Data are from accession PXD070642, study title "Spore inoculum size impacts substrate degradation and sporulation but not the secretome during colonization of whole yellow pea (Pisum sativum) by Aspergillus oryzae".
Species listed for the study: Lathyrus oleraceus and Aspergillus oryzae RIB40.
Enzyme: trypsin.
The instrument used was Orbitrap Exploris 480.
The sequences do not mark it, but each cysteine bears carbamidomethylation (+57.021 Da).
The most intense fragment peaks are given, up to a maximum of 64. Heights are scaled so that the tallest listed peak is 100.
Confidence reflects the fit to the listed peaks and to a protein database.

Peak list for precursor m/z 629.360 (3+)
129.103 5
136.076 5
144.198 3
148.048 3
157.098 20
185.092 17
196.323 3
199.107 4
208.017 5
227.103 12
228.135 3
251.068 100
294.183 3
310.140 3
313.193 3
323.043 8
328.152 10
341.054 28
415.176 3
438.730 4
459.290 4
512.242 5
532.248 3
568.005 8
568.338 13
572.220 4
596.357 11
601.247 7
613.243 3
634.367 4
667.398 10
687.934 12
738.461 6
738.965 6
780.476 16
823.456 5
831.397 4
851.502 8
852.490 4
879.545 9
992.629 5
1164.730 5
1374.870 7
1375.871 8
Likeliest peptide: PSPETPLTALVLAHLAQK, almost certain
Theoretical neutral mass: 1885.0673 Da
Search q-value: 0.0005
Protein match: DNA, SC020 (AO090020000216, Q2U4T0)
Location: 181-198
Observed mass: 1885.058 Da
Residues the ladder does not order: P1-S2, P3-E4, P6-L7, T8-A9, L15-K18
Assigned peaks: 459.290 y4+, 596.357 y5+, 667.398 y6+, 780.476 y7+, 879.545 y8+, 992.629 y9+, 1164.730 y11+, 1374.870 y13+, 687.934 y13++, 738.461 y14++, 851.502 y16++, 568.005 y16+++, 185.092 b2+, 512.242 b5+, 129.103 y1-H2O+, 157.098 a2+, 328.152 PET internal, 568.338 y16+++ 13C, 738.965 y14++ 13C, 1375.871 y13+ 13C